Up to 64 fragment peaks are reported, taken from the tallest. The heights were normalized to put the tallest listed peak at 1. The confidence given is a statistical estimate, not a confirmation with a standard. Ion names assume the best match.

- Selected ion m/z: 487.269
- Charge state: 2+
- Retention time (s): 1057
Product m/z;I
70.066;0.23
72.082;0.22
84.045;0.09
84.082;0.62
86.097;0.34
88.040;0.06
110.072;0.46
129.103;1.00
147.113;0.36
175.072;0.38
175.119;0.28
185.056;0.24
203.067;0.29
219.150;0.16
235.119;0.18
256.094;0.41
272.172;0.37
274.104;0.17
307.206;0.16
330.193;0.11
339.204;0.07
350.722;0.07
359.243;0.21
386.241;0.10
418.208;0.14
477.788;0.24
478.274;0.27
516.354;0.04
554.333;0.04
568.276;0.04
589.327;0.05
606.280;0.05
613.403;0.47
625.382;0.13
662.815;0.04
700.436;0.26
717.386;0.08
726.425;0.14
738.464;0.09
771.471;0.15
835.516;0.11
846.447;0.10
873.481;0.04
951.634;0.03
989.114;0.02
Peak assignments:
m/z 70.066: Imm-P
m/z 84.045: Imm-Q-NH3
m/z 84.082: Imm-K-NH3
m/z 86.097: Imm-L/I
m/z 88.040: a1
m/z 129.103: y1-H2O
m/z 147.113: y1
m/z 175.072: a2
m/z 185.056: b2-H2O
m/z 203.067: b2
m/z 256.094: b3-H2O
m/z 274.104: b3
m/z 307.206: y5(2+)
m/z 339.204: internal PIQ
m/z 350.722: y6(2+)
m/z 386.241: y7(2+)
m/z 516.354: y4
m/z 613.403: y5
m/z 700.436: y6
m/z 771.471: y7
Candidate: DSASPIQKK
Estimated probability: 99%
Mods: none
Elemental formula: C41H72N12O15
Calculated mass: 972.5240 Da
Explained intensity: 61%
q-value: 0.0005
Protein: Treacle protein (Tcof1, O08784)
Position in protein: 1300-1308
Taxon: Mus musculus
Residues the ladder does not order: D1-S2, I6-K8

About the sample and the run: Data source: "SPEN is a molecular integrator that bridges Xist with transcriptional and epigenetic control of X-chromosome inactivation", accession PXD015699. The biological source of the sample is Mus musculus. The sample: material: nuclear extract; extract: GFP-trap immunoprecipitate. Peptides were generated by digestion with trypsin. Instrument and fragmentation method: Q Exactive HF-X, HCD.